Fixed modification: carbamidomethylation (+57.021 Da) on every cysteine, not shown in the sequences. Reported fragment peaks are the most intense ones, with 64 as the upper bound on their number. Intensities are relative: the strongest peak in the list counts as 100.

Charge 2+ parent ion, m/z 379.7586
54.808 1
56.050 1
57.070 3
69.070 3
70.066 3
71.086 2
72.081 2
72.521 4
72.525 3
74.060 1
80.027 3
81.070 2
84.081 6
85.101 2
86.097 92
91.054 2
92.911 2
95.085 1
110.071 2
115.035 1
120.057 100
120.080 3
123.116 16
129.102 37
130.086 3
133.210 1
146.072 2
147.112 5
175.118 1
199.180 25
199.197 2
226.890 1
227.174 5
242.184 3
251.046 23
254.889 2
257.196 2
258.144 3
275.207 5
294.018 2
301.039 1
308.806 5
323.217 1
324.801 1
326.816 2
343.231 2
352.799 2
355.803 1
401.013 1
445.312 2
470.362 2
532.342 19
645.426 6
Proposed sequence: ILSGLKK
Estimated confidence: almost certain
Molecular formula: C35H67N9O9; Share of listed intensity explained: 50%; Cleavages seen: 5 of 6; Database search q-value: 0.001; Protein match: Transcriptional repressor NrdR (nrdR, A0A0K2G6T1); Location: 66-72; Taxon: Nitrospira moscoviensis; Neutral mass: 757.503 Da; Residues the ladder does not order: G4-L5
Peak assignments: 147.112 y(1), 275.207 y(2), 445.312 y(4), 532.342 y(5), 645.426 y(6), 323.217 y(6)²⁺, 227.174 b(2), 129.102 y(1)-H2O, 130.086 y(1)-NH3, 257.196 y(2)-H2O, 199.180 a(2), 258.144 int LSG, 84.081 Imm-K-NH3, 86.097 Imm-L/I

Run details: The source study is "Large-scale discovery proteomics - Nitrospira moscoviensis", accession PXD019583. In terms of species, the sample is from Nitrospira moscoviensis. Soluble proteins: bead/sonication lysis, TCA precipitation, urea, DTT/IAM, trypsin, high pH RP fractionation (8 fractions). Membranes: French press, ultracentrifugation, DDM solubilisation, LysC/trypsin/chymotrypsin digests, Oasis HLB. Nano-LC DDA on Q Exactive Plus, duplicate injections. Recorded for this sample: run type: fraction series; strain: M-1; genome: NZ_CP011801.1; material: cells; medium: NOB mineral salts medium with nitrite; setting: membrane bioreactor, steady state; extract: soluble protein fraction, high pH reversed-phase fractionated; fraction: high pH fraction 6. The digest was prepared with trypsin.